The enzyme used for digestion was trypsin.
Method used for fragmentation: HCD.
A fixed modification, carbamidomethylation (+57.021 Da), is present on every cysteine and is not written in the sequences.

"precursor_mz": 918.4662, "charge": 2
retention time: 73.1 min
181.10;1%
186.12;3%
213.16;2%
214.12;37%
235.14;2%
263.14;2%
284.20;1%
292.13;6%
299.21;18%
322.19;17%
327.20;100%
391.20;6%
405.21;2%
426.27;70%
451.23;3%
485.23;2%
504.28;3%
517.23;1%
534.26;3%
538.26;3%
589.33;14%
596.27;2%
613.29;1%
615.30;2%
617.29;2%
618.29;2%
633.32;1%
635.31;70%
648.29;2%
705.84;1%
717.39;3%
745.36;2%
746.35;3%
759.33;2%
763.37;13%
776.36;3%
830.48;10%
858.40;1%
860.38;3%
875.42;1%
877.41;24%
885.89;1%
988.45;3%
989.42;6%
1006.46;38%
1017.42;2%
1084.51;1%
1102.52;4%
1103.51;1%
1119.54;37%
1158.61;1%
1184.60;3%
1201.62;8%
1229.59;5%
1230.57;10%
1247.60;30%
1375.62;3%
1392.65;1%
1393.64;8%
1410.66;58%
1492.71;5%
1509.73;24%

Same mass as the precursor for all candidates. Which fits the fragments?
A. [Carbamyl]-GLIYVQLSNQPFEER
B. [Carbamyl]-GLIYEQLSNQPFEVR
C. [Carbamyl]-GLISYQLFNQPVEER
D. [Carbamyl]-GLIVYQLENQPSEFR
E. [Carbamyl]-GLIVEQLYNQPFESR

[Carbamyl]-GLIVYQLENQPSEFR, labeled D.

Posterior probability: 99%
Ions assigned:
327.20: b3
426.27: b4
635.31: y5
1410.66: y11
1006.46: y8
1119.54: y9
214.12: b2
1247.60: y10
877.41: y7
1509.73: y12
299.21: a3
322.19: y2
589.33: b5
763.37: y6
830.48: b7
1230.57: y10-17
1393.64: y11-17
1201.62: b10
292.13: int(YQ)
391.20: int(VYQ)
989.42: y8-17
1229.59: y10-18
1492.71: y12-17
860.38: y7-17
186.12: a2
988.45: y8-18
717.39: b6
538.26: y4
746.35: y6-17
1184.60: b10-17
504.28: int(IVYQ)
534.26: int(YQLE)
451.23: y3
405.21: int(YQL)
485.23: int(QLEN)
615.30: y10-18^2+
618.29: y5-17
745.36: y6-18
263.14: int(VY)
235.14: int(VY-28)
213.16: int(IV)
705.84: y11^2+
1392.65: y11-18